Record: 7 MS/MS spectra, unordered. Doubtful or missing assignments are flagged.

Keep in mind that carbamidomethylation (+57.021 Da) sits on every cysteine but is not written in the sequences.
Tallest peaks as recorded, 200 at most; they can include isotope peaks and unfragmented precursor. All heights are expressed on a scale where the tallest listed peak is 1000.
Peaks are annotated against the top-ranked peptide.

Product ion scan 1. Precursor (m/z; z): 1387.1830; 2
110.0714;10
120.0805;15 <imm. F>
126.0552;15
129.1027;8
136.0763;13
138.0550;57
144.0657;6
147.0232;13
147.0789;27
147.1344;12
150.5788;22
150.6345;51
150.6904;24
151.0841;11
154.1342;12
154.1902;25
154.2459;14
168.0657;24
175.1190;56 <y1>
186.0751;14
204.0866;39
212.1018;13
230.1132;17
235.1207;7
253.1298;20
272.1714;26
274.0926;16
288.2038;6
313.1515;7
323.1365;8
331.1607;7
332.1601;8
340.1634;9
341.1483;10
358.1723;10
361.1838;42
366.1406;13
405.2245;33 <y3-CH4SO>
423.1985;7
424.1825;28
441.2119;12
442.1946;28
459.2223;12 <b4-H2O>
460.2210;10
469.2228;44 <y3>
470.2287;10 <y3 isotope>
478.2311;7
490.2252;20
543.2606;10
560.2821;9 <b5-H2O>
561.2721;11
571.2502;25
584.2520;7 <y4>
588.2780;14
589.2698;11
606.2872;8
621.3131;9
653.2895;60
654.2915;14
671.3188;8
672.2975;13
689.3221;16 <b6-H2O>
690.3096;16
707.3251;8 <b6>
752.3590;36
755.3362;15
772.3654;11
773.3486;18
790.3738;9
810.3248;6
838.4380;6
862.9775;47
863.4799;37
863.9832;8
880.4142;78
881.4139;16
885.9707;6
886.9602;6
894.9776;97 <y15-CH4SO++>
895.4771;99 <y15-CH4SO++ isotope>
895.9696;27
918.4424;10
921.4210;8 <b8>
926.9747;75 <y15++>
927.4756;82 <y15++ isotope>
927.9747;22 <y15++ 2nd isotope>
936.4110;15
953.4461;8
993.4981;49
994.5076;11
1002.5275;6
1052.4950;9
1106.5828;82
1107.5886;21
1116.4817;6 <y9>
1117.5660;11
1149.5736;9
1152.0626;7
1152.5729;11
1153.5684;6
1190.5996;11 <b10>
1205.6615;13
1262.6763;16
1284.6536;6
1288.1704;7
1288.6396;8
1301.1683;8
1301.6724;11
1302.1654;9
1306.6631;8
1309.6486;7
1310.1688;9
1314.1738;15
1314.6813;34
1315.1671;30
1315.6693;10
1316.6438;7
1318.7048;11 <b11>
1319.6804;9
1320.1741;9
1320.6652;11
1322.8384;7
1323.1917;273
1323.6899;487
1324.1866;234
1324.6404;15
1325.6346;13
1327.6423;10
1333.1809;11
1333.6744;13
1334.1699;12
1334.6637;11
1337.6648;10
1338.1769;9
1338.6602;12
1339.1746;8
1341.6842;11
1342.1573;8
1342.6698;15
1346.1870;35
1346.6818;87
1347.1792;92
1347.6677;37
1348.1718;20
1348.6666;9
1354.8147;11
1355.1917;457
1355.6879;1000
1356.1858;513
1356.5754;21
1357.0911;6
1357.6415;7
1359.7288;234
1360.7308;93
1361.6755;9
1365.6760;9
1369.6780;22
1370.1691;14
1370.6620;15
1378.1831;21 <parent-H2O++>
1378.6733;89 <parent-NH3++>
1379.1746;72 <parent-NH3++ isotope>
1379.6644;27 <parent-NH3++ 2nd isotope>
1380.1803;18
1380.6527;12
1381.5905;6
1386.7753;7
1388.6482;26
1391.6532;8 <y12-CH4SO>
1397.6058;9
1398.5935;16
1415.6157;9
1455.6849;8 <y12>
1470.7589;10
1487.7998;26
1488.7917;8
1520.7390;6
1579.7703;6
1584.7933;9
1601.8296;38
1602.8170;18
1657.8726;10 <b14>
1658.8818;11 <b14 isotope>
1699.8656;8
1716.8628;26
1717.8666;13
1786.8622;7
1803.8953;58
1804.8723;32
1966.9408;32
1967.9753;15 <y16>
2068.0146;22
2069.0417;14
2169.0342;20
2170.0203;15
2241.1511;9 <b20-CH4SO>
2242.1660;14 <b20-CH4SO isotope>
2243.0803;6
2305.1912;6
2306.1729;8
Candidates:
#1 FSLETEVDLRKPLENLGM[Oxidation]TDM[Oxidation]FR: 90%
Molecular formula: C120H193N31O40S2; Precursor mass error: +1.9 ppm; Bonds covered: 9 of 22; Order taken from the database: F1-E6, L9-R10, P12-E14, N15-T19, M21-F22

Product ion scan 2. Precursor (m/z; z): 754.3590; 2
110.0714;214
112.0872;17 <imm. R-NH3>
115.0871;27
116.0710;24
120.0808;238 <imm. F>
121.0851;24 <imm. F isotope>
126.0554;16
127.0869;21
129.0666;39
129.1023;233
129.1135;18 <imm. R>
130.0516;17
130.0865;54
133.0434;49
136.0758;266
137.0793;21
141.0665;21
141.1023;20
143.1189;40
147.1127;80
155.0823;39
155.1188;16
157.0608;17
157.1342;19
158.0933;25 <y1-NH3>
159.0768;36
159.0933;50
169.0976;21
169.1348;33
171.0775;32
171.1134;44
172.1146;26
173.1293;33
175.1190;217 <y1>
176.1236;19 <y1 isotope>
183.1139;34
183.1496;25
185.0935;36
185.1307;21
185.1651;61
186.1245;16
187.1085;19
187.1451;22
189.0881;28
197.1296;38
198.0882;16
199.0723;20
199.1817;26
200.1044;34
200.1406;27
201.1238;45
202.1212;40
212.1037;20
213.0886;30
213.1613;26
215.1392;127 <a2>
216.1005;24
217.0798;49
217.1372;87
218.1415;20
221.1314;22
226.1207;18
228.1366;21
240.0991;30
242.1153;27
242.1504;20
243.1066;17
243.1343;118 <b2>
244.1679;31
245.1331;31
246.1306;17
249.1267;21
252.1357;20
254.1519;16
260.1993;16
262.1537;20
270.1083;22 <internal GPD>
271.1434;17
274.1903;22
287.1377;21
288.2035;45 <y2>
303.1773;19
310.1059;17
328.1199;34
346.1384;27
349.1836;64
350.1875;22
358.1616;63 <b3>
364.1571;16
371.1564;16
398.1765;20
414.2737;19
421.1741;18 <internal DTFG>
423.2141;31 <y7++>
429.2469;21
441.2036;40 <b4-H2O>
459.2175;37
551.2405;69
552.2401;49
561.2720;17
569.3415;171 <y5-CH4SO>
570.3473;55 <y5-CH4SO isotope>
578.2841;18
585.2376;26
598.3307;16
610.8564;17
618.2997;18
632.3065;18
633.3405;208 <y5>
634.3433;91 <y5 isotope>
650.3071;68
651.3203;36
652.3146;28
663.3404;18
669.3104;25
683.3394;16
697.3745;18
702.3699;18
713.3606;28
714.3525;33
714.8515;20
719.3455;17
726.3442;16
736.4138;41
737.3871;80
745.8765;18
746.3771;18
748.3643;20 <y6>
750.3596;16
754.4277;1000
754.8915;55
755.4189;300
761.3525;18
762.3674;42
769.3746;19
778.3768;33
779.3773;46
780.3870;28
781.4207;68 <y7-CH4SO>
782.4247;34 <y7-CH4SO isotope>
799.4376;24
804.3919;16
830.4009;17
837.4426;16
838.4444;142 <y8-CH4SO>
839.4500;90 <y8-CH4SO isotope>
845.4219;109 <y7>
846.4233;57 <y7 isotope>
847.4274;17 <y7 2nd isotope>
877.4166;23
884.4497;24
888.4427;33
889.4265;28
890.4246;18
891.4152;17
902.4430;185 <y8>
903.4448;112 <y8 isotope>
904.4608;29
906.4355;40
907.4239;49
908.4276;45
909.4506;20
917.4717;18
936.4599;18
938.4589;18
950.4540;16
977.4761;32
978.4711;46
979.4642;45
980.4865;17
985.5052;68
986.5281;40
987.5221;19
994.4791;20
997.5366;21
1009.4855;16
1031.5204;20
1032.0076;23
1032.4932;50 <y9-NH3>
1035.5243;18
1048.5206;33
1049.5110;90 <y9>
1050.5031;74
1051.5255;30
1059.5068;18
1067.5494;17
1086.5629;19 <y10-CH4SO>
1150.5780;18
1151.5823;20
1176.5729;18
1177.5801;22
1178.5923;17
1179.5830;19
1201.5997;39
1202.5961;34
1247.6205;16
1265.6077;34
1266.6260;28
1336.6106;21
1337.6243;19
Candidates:
#1 LEDTFGPDPTM[Oxidation]IR: 99%
Molecular formula: C65H102N16O23S; Precursor mass error: +0.7 ppm; Bonds covered: 9 of 12; Order taken from the database: L1-E2, P9-M11

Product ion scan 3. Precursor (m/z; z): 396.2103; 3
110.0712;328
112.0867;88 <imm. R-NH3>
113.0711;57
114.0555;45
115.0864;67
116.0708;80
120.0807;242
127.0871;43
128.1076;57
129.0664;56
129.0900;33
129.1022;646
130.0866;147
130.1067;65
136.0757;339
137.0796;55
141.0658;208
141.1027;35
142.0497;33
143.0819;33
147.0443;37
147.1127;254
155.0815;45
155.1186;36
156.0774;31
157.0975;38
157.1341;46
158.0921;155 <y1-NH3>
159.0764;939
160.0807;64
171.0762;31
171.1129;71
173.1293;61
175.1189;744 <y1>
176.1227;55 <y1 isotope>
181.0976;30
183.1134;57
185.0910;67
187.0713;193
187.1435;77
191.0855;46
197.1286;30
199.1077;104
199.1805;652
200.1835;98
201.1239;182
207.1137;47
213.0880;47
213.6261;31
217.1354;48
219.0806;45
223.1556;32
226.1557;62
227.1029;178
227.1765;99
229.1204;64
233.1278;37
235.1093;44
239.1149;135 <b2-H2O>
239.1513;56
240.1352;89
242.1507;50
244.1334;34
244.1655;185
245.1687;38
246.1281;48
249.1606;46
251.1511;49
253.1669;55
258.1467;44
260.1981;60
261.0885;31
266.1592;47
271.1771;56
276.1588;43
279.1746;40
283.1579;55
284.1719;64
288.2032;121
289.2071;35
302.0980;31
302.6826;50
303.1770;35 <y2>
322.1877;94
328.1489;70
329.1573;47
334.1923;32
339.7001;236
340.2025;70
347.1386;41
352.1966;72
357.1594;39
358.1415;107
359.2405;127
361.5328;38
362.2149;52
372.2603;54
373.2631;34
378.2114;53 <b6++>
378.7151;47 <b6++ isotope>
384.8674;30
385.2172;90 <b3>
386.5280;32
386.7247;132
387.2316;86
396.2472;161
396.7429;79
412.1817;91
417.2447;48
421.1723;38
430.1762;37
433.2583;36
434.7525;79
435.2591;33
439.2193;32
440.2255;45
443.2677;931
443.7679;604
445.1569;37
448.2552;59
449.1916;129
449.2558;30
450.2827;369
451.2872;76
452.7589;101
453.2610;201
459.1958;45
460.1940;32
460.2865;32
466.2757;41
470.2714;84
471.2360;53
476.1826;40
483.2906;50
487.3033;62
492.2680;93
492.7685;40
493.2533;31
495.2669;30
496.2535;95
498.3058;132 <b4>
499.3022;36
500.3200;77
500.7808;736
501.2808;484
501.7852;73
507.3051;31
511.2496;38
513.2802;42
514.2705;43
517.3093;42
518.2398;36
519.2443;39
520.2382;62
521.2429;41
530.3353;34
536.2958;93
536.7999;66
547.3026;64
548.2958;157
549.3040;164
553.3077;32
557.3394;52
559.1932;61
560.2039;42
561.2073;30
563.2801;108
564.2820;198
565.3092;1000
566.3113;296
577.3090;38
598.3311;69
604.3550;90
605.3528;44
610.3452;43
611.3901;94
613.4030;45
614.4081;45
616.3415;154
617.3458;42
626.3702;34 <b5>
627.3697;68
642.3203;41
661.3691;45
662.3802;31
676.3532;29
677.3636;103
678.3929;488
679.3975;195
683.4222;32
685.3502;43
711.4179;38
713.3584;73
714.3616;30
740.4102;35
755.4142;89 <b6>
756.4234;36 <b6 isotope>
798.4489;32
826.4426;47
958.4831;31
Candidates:
#1 QQKLQEEQR: 40%
#2 VREAAENELR: 5%
#3 another sequence or form: 55%

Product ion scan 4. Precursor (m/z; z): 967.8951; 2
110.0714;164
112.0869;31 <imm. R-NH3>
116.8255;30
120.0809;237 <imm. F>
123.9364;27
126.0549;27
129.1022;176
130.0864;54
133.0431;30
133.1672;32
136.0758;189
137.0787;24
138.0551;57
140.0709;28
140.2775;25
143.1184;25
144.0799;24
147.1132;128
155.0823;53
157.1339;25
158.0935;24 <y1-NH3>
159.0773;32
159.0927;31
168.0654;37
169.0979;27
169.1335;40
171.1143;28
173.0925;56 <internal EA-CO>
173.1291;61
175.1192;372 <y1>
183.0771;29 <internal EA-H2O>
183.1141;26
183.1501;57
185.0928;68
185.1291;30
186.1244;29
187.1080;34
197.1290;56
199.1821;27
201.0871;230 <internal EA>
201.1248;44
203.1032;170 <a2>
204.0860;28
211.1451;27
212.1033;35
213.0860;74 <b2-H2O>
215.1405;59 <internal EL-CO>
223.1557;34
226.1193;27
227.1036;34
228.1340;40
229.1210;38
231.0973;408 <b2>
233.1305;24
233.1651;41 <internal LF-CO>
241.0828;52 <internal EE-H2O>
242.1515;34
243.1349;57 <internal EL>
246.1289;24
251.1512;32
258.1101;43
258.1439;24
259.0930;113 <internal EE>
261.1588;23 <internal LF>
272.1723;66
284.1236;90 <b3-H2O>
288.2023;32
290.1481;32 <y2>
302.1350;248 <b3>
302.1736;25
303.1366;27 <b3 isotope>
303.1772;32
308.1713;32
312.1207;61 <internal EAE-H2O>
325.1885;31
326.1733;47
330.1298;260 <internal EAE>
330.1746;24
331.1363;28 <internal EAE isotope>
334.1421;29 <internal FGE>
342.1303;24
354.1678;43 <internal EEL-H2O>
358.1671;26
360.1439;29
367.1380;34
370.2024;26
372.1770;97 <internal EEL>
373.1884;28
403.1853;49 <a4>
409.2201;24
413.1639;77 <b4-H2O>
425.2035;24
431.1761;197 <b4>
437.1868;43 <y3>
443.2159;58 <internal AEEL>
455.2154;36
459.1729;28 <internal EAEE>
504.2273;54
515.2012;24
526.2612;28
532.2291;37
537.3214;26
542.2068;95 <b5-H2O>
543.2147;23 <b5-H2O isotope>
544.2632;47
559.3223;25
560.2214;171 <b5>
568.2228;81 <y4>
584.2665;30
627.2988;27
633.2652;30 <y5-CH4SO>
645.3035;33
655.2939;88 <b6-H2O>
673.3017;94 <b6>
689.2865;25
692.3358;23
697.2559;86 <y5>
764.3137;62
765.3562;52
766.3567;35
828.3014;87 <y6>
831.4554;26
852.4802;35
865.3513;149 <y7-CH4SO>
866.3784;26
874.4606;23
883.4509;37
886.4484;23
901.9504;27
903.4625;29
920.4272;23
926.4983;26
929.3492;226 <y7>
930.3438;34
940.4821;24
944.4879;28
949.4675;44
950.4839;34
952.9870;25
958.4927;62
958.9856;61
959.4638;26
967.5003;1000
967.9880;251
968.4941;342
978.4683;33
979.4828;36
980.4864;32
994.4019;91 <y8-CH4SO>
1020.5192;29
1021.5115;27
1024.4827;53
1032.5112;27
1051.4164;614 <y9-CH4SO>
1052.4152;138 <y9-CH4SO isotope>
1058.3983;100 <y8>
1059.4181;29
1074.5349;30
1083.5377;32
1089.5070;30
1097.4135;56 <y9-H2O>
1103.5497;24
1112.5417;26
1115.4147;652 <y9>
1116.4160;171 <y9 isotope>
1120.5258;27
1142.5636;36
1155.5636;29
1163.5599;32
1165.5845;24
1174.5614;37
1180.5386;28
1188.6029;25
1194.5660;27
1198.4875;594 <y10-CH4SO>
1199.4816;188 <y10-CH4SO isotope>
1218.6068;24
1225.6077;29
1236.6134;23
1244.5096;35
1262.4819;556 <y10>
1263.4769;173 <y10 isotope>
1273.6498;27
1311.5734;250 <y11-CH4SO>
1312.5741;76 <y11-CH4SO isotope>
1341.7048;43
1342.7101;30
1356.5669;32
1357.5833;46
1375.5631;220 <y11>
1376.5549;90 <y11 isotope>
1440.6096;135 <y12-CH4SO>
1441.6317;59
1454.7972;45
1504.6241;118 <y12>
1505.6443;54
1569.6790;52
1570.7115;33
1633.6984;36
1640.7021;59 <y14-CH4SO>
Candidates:
#1 TEAEELFGETMEMM[Oxidation]DR: 80%
#2 TEAEELFGETMEM[Oxidation]MDR: 20%

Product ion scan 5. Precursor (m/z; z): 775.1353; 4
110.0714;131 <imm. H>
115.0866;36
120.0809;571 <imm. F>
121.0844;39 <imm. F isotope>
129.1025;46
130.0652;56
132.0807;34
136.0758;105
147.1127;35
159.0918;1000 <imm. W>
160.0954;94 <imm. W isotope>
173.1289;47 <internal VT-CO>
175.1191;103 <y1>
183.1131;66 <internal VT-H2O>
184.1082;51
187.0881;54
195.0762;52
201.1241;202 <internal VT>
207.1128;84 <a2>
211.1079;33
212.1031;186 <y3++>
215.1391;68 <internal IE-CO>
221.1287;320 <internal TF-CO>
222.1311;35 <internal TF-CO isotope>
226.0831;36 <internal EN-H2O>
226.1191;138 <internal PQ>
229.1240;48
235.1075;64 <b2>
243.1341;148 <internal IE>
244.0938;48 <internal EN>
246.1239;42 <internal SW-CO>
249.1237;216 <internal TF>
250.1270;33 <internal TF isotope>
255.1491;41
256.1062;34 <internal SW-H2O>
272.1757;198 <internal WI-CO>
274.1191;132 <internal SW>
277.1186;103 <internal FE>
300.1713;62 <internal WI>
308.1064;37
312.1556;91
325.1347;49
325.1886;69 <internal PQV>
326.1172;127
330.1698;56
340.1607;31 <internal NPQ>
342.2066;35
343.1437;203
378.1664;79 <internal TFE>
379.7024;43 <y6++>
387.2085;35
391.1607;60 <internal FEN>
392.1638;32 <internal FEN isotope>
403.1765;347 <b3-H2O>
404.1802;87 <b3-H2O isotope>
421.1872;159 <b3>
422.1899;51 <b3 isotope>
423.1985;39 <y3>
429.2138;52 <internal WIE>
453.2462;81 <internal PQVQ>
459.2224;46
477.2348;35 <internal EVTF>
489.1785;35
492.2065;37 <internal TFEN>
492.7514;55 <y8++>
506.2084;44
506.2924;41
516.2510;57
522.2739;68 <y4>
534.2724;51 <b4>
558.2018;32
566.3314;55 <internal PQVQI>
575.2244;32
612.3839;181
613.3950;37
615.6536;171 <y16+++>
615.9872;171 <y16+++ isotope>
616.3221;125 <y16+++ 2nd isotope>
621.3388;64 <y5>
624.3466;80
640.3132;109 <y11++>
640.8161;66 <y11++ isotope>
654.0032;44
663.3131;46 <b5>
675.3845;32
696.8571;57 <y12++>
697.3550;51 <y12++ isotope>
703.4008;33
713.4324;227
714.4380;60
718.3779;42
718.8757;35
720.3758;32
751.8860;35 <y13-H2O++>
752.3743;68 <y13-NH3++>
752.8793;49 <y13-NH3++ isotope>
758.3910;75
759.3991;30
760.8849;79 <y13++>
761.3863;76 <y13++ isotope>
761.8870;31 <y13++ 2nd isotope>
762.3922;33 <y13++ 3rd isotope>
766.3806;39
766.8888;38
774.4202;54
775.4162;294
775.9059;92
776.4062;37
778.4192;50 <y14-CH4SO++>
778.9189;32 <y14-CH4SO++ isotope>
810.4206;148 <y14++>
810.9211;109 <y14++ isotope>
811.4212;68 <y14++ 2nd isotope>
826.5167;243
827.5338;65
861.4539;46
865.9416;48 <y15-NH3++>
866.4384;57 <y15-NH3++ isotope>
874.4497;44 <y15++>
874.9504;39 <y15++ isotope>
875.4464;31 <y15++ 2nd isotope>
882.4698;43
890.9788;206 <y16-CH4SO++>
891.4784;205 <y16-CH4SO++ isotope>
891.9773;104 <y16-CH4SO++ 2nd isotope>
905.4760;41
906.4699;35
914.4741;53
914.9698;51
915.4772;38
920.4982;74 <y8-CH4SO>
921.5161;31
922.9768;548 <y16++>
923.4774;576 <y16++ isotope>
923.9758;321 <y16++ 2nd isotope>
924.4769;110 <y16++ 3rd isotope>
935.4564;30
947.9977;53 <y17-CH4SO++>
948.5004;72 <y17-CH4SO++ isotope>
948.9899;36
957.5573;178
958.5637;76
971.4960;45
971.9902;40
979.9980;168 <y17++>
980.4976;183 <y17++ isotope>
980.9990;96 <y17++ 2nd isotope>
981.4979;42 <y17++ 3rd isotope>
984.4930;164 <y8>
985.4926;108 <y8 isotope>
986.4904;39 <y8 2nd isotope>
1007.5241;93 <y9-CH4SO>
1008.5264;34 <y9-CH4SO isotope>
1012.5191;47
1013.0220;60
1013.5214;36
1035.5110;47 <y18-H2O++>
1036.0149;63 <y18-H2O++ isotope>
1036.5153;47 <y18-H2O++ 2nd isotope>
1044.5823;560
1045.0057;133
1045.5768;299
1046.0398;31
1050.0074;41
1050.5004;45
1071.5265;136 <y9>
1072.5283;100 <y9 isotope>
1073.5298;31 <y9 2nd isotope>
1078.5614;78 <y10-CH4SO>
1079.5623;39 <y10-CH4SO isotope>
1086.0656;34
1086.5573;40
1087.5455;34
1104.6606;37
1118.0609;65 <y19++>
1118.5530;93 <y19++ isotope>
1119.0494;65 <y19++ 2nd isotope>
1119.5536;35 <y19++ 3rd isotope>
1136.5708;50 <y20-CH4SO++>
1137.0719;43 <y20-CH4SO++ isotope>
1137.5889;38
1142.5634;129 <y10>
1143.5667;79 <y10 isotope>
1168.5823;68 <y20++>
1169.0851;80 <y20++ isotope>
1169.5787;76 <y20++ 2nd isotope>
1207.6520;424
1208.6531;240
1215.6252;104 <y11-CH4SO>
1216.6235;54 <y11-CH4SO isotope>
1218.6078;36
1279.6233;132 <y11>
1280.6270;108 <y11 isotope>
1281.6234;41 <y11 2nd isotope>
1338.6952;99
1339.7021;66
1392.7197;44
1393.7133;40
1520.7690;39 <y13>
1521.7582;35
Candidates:
#1 FSWIEVTFENPQVQIHASPEHVVM[Oxidation]TR: 99%
Molecular formula: C140H209N37O41S; Precursor mass error: -0.2 ppm; Bonds covered: 21 of 25; Order taken from the database: F1-S2, F8-E9, P19-E20, M24-T25

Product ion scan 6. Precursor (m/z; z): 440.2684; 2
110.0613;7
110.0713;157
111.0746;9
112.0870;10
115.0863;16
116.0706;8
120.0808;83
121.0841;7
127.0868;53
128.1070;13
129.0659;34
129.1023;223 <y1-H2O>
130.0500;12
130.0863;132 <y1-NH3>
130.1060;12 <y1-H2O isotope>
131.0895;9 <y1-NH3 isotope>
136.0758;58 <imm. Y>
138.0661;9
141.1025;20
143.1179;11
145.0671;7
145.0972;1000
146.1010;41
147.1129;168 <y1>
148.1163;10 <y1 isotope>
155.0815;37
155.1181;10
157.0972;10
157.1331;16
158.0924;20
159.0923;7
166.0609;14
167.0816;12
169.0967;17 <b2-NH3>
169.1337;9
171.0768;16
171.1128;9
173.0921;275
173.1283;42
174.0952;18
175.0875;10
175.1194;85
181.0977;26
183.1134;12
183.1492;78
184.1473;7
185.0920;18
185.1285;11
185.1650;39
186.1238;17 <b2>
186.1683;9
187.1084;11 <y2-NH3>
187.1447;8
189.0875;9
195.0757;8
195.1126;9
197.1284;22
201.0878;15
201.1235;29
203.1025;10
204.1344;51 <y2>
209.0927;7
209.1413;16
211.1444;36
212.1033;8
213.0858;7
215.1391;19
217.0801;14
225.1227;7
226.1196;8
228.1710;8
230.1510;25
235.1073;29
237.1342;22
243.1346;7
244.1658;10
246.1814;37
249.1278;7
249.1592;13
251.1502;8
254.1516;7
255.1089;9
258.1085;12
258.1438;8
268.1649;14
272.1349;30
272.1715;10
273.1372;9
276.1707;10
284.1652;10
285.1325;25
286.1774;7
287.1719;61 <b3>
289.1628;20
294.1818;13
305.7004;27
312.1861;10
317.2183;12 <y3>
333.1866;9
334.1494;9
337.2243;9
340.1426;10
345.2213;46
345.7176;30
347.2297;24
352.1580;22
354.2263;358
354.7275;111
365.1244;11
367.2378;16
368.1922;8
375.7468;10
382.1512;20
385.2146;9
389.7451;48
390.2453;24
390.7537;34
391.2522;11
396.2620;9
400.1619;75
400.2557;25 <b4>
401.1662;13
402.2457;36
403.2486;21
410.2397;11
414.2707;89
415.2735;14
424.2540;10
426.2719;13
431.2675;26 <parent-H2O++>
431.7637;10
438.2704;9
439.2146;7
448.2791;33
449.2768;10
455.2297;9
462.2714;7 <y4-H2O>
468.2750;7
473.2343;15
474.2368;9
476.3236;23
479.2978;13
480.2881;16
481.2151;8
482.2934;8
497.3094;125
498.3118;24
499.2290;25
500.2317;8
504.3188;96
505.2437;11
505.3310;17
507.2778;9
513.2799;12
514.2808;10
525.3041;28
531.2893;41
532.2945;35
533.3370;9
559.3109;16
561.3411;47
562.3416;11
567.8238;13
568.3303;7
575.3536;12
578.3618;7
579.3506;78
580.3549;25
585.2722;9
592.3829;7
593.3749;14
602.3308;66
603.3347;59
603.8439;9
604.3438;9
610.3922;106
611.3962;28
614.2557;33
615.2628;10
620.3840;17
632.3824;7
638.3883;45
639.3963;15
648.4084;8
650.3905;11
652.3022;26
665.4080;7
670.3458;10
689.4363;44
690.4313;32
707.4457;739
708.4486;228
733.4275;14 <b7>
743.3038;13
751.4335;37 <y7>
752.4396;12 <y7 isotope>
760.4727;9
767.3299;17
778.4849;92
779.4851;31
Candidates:
#1 KGTIYIGK: 90%
Molecular formula: C41H70N10O11; Precursor mass error: -0.3 ppm; Bonds covered: 7 of 7; Order taken from the database: none

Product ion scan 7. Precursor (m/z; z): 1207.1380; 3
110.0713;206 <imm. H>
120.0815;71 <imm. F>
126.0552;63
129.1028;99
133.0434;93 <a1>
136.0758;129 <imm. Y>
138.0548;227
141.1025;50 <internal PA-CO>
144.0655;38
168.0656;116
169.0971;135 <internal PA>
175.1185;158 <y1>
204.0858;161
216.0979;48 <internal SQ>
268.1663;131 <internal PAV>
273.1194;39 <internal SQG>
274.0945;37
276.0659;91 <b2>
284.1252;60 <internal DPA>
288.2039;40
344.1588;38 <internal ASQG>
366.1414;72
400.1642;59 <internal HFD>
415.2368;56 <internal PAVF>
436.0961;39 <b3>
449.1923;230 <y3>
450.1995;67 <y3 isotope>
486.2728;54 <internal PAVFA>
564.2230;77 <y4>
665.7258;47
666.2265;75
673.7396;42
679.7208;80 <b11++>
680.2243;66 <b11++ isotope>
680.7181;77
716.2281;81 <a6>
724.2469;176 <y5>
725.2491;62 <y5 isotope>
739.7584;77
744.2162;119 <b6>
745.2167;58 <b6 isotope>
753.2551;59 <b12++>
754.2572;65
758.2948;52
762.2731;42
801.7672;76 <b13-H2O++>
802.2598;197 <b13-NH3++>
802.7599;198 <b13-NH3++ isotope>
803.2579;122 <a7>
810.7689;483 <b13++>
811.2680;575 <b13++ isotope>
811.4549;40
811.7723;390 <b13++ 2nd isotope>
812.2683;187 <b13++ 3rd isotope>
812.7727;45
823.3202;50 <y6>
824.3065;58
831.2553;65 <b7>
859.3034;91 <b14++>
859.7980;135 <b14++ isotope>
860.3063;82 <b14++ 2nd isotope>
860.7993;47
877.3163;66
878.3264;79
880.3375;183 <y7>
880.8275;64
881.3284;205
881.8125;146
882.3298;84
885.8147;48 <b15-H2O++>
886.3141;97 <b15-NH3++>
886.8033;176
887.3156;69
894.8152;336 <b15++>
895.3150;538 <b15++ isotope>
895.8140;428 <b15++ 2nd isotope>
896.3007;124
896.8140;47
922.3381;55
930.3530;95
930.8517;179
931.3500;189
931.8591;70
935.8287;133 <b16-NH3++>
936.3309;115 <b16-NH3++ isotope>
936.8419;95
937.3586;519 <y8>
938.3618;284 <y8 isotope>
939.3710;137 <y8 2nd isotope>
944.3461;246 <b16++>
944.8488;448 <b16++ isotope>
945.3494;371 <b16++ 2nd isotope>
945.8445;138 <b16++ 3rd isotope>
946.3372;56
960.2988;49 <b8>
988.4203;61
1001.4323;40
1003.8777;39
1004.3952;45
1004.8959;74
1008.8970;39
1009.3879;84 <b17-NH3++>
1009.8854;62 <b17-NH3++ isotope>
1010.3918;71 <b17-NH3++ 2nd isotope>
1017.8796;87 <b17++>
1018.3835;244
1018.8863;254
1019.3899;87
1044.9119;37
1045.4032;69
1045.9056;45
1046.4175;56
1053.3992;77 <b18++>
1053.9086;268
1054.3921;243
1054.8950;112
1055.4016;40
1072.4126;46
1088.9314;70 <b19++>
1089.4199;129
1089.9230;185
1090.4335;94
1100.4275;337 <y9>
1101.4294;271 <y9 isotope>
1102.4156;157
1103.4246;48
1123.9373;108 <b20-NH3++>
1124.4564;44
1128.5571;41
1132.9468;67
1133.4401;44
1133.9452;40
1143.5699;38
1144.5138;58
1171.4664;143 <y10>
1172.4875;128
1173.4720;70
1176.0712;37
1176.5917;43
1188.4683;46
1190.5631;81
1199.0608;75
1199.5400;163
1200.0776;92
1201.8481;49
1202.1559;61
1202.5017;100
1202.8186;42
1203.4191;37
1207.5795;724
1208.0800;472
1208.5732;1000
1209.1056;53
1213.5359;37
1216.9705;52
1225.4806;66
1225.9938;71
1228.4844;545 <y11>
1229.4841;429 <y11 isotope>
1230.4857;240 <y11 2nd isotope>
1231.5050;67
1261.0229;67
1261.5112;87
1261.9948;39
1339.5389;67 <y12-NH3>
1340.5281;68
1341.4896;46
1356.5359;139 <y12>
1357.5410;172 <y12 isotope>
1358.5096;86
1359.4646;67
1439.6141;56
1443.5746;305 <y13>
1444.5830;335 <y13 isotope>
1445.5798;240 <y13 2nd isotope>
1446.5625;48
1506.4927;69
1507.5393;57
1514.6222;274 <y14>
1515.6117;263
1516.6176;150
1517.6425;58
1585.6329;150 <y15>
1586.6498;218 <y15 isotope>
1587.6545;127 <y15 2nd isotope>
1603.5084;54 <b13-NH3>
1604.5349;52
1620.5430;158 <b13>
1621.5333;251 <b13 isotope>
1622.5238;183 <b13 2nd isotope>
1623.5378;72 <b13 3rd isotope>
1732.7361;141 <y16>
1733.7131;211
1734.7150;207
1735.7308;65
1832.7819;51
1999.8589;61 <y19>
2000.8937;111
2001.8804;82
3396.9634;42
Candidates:
#1 CDCNGHSETCHFDPAVFAASQGAYGGVCDNCR: 99%
Molecular formula: C145H211N47O53S5; Precursor mass error: +1.6 ppm; Bonds covered: 25 of 31; Order taken from the database: C1-D2, N4-H6, T9-H11, N30-C31

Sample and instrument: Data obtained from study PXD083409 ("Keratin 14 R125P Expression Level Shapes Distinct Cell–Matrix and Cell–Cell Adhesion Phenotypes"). Sample species: Homo sapiens. The study asks how the expression level of the dominant keratin 14 R125P mutation, which causes epidermolysis bullosa simplex, reshapes the adhesome and matrisome. Integrin adhesion complexes were isolated from isogenic human keratinocyte lines expressing defined ratios of wild-type and mutant K14 and quantified by label-free spectral-count proteomics. The sample: material: integrin adhesion complexes from keratinocytes; time: 72 h culture; extract: DTBP-crosslinked integrin adhesion complex isolation, in-gel trypsin digestion. The enzyme used for digestion was trypsin. Tandem mass spectra were obtained on Q Exactive HF.